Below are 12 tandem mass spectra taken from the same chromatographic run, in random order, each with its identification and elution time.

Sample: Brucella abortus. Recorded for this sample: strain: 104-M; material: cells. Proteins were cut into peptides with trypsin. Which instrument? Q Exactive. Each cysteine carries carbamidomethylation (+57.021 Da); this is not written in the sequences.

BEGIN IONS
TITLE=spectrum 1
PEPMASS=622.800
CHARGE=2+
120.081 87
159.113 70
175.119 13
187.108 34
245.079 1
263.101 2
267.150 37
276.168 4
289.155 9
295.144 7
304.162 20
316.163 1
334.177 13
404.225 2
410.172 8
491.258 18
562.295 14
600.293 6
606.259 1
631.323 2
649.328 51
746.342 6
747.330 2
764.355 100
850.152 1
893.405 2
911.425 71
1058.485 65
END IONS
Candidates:
1) SVFFDSASQTR, very high
Peak annotations: {"immonium F": 120.081, "a2": 159.113, "y1": 175.119, "b2": 187.108, "FD internal": 263.101, "FF-CO internal": 267.150, "y2": 276.168, "FF internal": 295.144, "b3-H2O": 316.163, "b3": 334.177, "y3": 404.225, "FFD internal": 410.172, "y4": 491.258, "y5": 562.295, "y6-H2O": 631.323, "y6": 649.328, "y7-H2O": 746.342, "y7-NH3": 747.330, "y7": 764.355, "y8-H2O": 893.405, "y8": 911.425, "y9": 1058.485}
RT (min): 41.5

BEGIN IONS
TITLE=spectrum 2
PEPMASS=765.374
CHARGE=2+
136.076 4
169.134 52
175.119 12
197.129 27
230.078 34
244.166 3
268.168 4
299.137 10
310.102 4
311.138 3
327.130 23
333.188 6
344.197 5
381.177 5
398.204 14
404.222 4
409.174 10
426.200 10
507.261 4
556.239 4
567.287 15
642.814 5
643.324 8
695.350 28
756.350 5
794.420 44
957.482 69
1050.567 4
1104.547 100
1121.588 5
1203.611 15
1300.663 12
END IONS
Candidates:
1) DNPVFYVQYASAR, very high
Peak annotations: {"immonium Y": 136.076, "PV-CO internal": 169.134, "y1": 175.119, "PV internal": 197.129, "b2": 230.078, "a3": 299.137, "b3-NH3": 310.102, "FY internal": 311.138, "b3": 327.130, "y3": 333.188, "PVF internal": 344.197, "a4": 398.204, "y4": 404.222, "b4-NH3": 409.174, "b4": 426.200, "PVFY internal": 507.261, "b5-NH3": 556.239, "y5": 567.287, "y6": 695.350, "y7": 794.420, "y8": 957.482, "y9": 1104.547, "y10": 1203.611, "y11": 1300.663}
RT (min): 55.1

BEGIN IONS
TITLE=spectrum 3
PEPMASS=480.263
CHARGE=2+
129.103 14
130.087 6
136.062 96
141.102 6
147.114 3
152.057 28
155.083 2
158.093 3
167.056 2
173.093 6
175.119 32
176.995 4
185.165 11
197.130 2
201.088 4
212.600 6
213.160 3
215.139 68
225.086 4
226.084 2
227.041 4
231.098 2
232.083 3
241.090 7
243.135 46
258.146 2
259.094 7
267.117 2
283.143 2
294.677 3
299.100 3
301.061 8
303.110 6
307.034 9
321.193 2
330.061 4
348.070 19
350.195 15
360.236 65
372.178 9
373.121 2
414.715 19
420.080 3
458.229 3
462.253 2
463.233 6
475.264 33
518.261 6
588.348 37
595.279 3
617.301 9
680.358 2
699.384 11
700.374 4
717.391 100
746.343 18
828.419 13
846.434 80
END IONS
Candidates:
1) IEEIDGKR, very high
Peak annotations: {"y1-NH3": 158.093, "y1": 175.119, "a2": 215.139, "EE-CO internal": 231.098, "b2": 243.135, "EE internal": 259.094, "y5 2+": 294.677, "y6-H2O 2+": 350.195, "y3": 360.236, "b3": 372.178, "y7-H2O 2+": 414.715, "y4": 475.264, "y5": 588.348, "y6-H2O": 699.384, "y6": 717.391, "y7-H2O": 828.419, "y7": 846.434}
RT (min): 15.9

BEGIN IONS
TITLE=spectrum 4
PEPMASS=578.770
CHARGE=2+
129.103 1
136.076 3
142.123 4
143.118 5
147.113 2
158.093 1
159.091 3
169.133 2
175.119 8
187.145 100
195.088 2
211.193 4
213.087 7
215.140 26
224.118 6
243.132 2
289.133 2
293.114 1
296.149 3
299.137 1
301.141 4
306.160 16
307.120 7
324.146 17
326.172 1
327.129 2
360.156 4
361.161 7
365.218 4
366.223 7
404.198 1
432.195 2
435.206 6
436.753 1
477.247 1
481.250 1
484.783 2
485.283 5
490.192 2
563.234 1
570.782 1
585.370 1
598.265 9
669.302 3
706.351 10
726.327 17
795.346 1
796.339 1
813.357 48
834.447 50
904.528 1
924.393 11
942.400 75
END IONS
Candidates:
1) TLESGAYEMR, very high
Peak annotations: {"immonium Y": 136.076, "y1-NH3": 158.093, "y1": 175.119, "a2": 187.145, "b2": 215.140, "LE internal": 243.132, "y2-NH3": 289.133, "YE internal": 293.114, "y2": 306.160, "b3-H2O": 326.172, "y3": 435.206, "y4": 598.265, "y5": 669.302, "y6": 726.327, "y7-H2O": 795.346, "y7-NH3": 796.339, "y7": 813.357, "y8-H2O": 924.393, "y8": 942.400}
RT (min): 33.3

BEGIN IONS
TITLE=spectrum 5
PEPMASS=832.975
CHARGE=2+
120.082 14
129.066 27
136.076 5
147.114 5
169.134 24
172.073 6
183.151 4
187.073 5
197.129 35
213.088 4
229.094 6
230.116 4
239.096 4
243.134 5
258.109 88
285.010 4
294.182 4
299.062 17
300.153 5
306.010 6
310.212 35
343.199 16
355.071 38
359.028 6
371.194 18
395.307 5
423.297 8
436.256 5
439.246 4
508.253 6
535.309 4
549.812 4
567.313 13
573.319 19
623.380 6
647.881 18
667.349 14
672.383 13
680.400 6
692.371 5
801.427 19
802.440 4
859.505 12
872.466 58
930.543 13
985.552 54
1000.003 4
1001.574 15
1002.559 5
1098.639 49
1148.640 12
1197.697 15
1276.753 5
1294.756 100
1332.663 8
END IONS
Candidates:
1) AGELPVLIAEVHAAFK, very high
Peak annotations: {"immonium F": 120.082, "b2": 129.066, "y1": 147.114, "PV-CO internal": 169.134, "GE internal": 187.073, "PV internal": 197.129, "a3": 230.116, "EL internal": 243.134, "b3": 258.109, "y2": 294.182, "GEL internal": 300.153, "LPV internal": 310.212, "a4": 343.199, "b4": 371.194, "LPVL internal": 423.297, "y4": 436.256, "b6": 567.313, "y5": 573.319, "PVLIAE internal": 623.380, "y12 2+": 647.881, "y6": 672.383, "b7": 680.400, "y7": 801.427, "y8": 872.466, "y9": 985.552, "y10": 1098.639, "y11": 1197.697, "y12-H2O": 1276.753, "y12": 1294.756}
RT (min): 74.0

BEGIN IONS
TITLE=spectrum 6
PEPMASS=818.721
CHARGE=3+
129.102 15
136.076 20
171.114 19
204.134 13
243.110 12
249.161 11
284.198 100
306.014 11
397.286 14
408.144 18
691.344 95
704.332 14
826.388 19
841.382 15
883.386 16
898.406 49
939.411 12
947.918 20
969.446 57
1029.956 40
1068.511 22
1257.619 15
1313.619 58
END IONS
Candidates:
1) IGIIYEDSSYGTSVAGHQEDNAK, very high
Peak annotations: {"y1-H2O": 129.102, "immonium Y": 136.076, "b2": 171.114, "b3": 284.198, "b4": 397.286, "YED internal": 408.144, "y6": 704.332, "y7": 841.382, "y17 2+": 883.386, "y8": 898.406, "y18-NH3 2+": 939.411, "y18 2+": 947.918, "y9": 969.446, "y10": 1068.511, "y13": 1313.619}
RT (min): 44.9

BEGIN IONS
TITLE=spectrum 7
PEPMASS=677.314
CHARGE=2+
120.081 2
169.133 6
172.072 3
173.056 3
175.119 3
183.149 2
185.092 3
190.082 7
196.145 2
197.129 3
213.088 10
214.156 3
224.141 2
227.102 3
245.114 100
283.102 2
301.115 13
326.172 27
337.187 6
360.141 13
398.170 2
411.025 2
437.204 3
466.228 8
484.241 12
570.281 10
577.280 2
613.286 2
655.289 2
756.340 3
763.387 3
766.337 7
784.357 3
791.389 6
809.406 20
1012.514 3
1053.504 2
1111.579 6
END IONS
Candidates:
1) DGQPVGTEPLDPE, very high
Peak annotations: {"PV-CO internal": 169.133, "b2": 173.056, "DP-CO internal": 185.092, "PV internal": 197.129, "DP internal": 213.088, "y2-H2O": 227.102, "y2": 245.114, "b3-H2O": 283.102, "b3": 301.115, "PLD internal": 326.172, "y3": 360.141, "b4": 398.170, "PVGTE internal": 484.241, "y5": 570.281, "b8-H2O": 766.337, "b8": 784.357, "y10": 1053.504}
RT (min): 41.8

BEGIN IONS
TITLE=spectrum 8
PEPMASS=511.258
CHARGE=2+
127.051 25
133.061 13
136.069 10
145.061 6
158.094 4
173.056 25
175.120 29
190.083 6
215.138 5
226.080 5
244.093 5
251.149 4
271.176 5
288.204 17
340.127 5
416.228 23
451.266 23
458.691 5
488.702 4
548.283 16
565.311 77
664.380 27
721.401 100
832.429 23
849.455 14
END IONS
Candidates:
1) GDQGVNYLR, very high
Peak annotations: {"a2": 145.061, "y1-NH3": 158.094, "b2": 173.056, "y1": 175.120, "DQ internal": 244.093, "y2-NH3": 271.176, "y2": 288.204, "b4-H2O": 340.127, "y3": 451.266, "y4-NH3": 548.283, "y4": 565.311, "y5": 664.380, "y6": 721.401, "y7-NH3": 832.429, "y7": 849.455}
RT (min): 30.3

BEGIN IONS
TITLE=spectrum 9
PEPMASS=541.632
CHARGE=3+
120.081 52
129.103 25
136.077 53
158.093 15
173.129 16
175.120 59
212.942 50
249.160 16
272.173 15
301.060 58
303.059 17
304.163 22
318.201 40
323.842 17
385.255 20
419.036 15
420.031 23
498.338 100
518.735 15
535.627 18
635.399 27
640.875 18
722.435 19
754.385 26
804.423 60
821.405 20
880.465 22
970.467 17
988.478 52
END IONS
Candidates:
1) EGLRPGSGFSHLLPR, very high
Peak annotations: {"immonium F": 120.081, "y1-NH3": 158.093, "y1": 175.120, "y2": 272.173, "y5 2+": 318.201, "y3": 385.255, "y4": 498.338, "prec-H2O 3+": 535.627, "y5": 635.399, "y6": 722.435, "b8": 754.385, "b10-H2O": 970.467, "b10": 988.478}
RT (min): 46.5

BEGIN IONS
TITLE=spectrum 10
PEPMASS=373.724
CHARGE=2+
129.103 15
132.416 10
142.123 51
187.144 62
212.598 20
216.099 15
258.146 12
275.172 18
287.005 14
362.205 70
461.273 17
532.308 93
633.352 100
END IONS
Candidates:
1) ITAVSQK, very high
Peak annotations: {"y1-H2O": 129.103, "a2": 187.144, "SQ internal": 216.099, "y2-NH3": 258.146, "y2": 275.172, "y3": 362.205, "y4": 461.273, "y5": 532.308, "y6": 633.352}
RT (min): 14.8

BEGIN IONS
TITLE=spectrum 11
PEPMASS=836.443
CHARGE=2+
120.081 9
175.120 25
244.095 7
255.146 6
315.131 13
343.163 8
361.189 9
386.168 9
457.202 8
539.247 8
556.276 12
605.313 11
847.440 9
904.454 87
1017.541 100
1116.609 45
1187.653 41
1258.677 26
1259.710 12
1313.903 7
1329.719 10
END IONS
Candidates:
1) VNEAAAVLGLEALMDR, very high
Peak annotations: {"y1": 175.120, "NE internal": 244.095, "NEA internal": 315.131, "b3": 343.163, "NEAA internal": 386.168, "b6-NH3": 539.247, "b6": 556.276, "y5": 605.313, "y7": 847.440, "y8": 904.454, "y9": 1017.541, "y10": 1116.609, "y11": 1187.653, "y12": 1258.677, "y13": 1329.719}
RT (min): 75.3

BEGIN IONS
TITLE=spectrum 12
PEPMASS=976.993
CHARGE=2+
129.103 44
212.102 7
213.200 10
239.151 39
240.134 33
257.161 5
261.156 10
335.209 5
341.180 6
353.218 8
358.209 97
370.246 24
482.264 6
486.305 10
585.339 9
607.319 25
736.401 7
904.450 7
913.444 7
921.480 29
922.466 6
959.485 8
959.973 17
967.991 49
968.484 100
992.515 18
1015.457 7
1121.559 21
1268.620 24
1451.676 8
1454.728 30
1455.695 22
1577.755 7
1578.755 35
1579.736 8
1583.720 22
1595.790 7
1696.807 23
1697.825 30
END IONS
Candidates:
1) QKLEGEFEAGQSYKPNK, very high
Peak annotations: {"y1-H2O": 129.103, "PN internal": 212.102, "b2-H2O": 239.151, "b2-NH3": 240.134, "b2": 257.161, "y2": 261.156, "y3-NH3": 341.180, "b3-NH3": 353.218, "y3": 358.209, "b3": 370.246, "b4-NH3": 482.264, "y4": 486.305, "y6": 736.401, "y8-NH3": 904.450, "y8": 921.480, "prec-H2O 2+": 967.991, "prec-NH3 2+": 968.484, "y9": 992.515, "y10": 1121.559, "y11": 1268.620, "b14-H2O": 1577.755, "b14-NH3": 1578.755, "y14": 1583.720, "y15": 1696.807}
RT (min): 30.1